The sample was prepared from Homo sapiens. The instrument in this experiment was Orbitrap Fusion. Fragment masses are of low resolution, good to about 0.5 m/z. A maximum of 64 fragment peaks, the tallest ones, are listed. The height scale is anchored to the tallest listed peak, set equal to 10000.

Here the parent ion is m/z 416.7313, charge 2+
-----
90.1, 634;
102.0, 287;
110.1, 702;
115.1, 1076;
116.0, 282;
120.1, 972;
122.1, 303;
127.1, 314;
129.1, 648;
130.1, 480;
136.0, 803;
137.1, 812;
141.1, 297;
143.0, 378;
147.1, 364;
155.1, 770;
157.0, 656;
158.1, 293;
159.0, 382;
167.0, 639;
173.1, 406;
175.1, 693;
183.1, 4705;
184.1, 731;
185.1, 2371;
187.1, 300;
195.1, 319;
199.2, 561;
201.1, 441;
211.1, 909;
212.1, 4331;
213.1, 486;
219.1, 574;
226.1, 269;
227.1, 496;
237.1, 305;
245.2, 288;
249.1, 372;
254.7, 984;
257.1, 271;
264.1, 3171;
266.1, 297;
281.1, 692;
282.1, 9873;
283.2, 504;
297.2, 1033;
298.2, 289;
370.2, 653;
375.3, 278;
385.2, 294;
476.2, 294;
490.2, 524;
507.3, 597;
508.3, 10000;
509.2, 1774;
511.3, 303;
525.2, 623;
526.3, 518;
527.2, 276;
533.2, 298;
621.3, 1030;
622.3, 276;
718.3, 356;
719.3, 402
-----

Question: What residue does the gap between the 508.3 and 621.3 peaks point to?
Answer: The gap amounts to 113.0; the matching residue is leucine or isoleucine (L/I) at residue mass 113.1.

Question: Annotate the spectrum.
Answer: 185.1 y1 +R(+10), 282.1 y2 +P, 508.3 y4 +PE, 254.7 y4 2+, 621.3 y5 +L, 718.3 y6 +P, 115.1 b2 +GG, 212.1 b3 +P, 264.1 y2-H2O, 490.2 y4-H2O, 533.2 b6-H2O, 297.2 a4, 509.2 y4 M+1, 622.3 y5 M+1

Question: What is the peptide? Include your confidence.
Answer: GGPLPEPR(+10)
Confidence: very strong, 98%
Other candidates: n/a

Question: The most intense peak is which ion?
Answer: m/z 508.3 is y4: the last 4 residues (PEPR), charge 1+.

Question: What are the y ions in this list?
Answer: y1, y2, y4, y5 and y6.